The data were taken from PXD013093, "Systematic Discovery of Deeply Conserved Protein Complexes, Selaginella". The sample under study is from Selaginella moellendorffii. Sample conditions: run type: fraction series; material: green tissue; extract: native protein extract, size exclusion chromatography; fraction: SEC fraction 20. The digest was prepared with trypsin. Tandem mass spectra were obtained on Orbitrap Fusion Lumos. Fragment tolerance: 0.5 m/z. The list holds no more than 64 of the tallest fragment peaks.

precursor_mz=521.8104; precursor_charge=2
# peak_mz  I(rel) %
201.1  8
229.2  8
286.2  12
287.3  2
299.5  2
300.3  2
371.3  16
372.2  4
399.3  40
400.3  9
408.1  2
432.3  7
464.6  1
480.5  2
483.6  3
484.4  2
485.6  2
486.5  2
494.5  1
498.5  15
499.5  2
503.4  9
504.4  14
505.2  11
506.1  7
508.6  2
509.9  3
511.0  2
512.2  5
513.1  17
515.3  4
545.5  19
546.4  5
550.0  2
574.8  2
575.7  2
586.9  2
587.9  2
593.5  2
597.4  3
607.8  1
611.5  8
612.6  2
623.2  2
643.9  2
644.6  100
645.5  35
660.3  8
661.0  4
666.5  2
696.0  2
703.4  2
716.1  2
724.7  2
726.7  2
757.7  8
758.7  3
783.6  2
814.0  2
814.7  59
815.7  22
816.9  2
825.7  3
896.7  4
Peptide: DLGIVLDVAK
Confidence: confident
Modified residues: none
Molecular formula: C47H83N11O15
Calculated mass: 1041.6070 Da
Bonds covered: 7 of 9
Order taken from the database: D1-L2, D7-V8
Ions assigned: 432.3 y4, 545.5 y5, 644.6 y6, 757.7 y7, 814.7 y8, 408.1 y8(2+), 229.2 b2, 286.2 b3, 399.3 b4, 498.5 b5, 611.5 b6, 825.7 b8, 896.7 b9, 371.3 a4, 201.1 a2 or y2-17, 513.1 prec-18(2+), 400.3 b4 M+1, 499.5 b5 M+1, 546.4 y5 M+1, 612.6 b6 M+1, 645.5 y6 M+1, 758.7 y7 M+1, 815.7 y8 M+1